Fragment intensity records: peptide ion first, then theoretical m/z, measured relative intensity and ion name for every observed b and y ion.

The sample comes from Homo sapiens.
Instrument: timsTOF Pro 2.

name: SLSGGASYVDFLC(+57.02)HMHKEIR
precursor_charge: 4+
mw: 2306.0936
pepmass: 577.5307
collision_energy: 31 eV
Mz: [201.123, 288.203, 475.753, 545.341, 612.310, 682.399, 685.845, 723.331, 743.358, 792.892, 813.440, 874.424, 917.940, 937.426, 981.969, 1010.480, 1110.530, 1110.538, 1223.614]
y: [46, 26, 41, 70, 46, 87, 67, 27, 100, 41, 31, 37, 34, 38, 59, 50, 18, 5, 6]
assignment: ["b2", "y2", "y7++", "y4", "y9++", "y5", "y10++", "b8", "y11++", "y12++", "y6", "y13++", "y14++", "b10", "y16++", "y17++", "y8", "y19++", "y9"]

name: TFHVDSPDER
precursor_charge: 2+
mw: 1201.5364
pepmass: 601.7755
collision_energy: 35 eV
Mz: [304.162, 386.182, 485.251, 600.278, 603.273, 687.310, 718.300, 817.369, 899.389, 954.428]
y: [44, 72, 32, 41, 100, 41, 44, 30, 70, 33]
assignment: ["y2", "b3", "b4", "b5", "y5", "b6", "y6", "y7", "b8", "y8"]

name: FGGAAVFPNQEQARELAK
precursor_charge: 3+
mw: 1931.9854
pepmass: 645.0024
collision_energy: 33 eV
Mz: [262.119, 404.193, 503.261, 593.812, 616.378, 642.339, 650.330, 687.415, 715.873, 765.407, 800.926, 815.473, 836.444, 864.955, 893.466, 893.947, 944.516, 1283.670]
y: [38, 40, 37, 52, 26, 100, 41, 21, 57, 55, 38, 38, 37, 45, 38, 88, 37, 30]
assignment: ["b3", "b5", "b6", "y10++", "y5", "y11++", "b7", "y6", "y12++", "y13++", "y14++", "y7", "y15++", "y16++", "y17++", "b17++", "y8", "y11"]

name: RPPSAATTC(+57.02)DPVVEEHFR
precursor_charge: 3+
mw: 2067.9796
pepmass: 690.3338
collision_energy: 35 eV
Mz: [255.145, 322.187, 408.704, 438.246, 459.246, 471.727, 506.764, 509.283, 529.240, 564.278, 577.767, 580.320, 588.289, 627.301, 681.368, 717.331, 782.416, 816.378, 816.400, 915.468, 942.446, 1012.521, 1057.473, 1127.548, 1154.526, 1253.594, 1287.579, 1352.663, 1388.626, 1610.748]
y: [53, 45, 76, 46, 60, 36, 58, 59, 100, 52, 81, 46, 35, 46, 63, 81, 34, 34, 46, 65, 30, 63, 44, 54, 50, 45, 8, 30, 7, 46]
assignment: ["b5++", "y2", "y6++", "b4", "y3", "b9++", "y8++", "b5", "b10++", "y9++", "b11++", "b6", "y4", "b12++", "b7", "y5", "b8", "y14++", "y6", "y7", "b9", "y8", "b10", "y9", "b11", "b12", "y10", "b13", "y11", "b15"]

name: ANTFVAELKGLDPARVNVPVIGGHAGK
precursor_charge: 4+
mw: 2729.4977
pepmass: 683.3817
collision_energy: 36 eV
Mz: [287.135, 320.182, 412.230, 418.243, 469.252, 526.273, 533.272, 639.357, 652.383, 733.352, 736.428, 738.426, 793.942, 835.478, 841.965, 850.484, 878.995, 898.986, 934.547, 943.042, 948.521, 999.584, 1046.581, 1048.590, 1099.624, 1147.658, 1259.663]
y: [14, 39, 31, 31, 35, 100, 27, 68, 48, 30, 93, 30, 33, 38, 31, 21, 49, 51, 20, 38, 60, 28, 40, 17, 31, 20, 23]
assignment: ["b3", "y7++", "y4", "y9++", "y5", "y6", "b5", "y7", "y13++", "b7", "y15++", "y8", "y16++", "y9", "b16++", "y17++", "y18++", "b17++", "y10", "y19++", "b18++", "y20++", "b20++", "y11", "y22++", "y12", "b12"]

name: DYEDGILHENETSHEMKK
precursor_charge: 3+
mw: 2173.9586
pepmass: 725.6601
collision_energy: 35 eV
Mz: [279.098, 408.140, 523.167, 616.782, 672.350, 685.312, 693.273, 741.854, 759.382, 798.396, 826.907, 860.429, 884.420, 885.366, 943.416, 948.941, 1014.934, 1103.515, 1232.558, 1315.544, 1369.616]
y: [50, 8, 29, 66, 29, 100, 41, 57, 65, 49, 80, 46, 71, 65, 41, 73, 17, 46, 8, 57, 56]
assignment: ["b2", "b3", "b4", "y10++", "y5", "y11++", "b6", "y12++", "y6", "y13++", "y14++", "y7", "y15++", "b15++", "b8", "y16++", "b17++", "y9", "y10", "b11", "y11"]

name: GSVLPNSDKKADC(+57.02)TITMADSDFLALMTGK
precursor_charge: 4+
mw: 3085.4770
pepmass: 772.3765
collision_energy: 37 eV
Mz: [244.129, 305.182, 357.213, 436.222, 549.301, 549.307, 568.309, 620.344, 733.428, 770.368, 793.896, 844.420, 857.923, 880.496, 898.463, 909.940, 945.458, 995.523, 1002.972, 1046.488, 1082.555, 1095.018, 1104.001, 1177.536, 1197.582, 1212.622, 1372.653]
y: [18, 42, 31, 64, 46, 82, 32, 58, 80, 24, 86, 54, 69, 42, 33, 67, 30, 42, 100, 79, 6, 31, 50, 29, 32, 6, 37]
assignment: ["b3", "y3", "b4", "y4", "b11++", "y5", "b6", "y6", "y7", "b8", "b15++", "b16++", "y16++", "y8", "b9", "b17++", "b18++", "y9", "b19++", "b20++", "y10", "y20++", "b21++", "b22++", "y11", "b12", "b13"]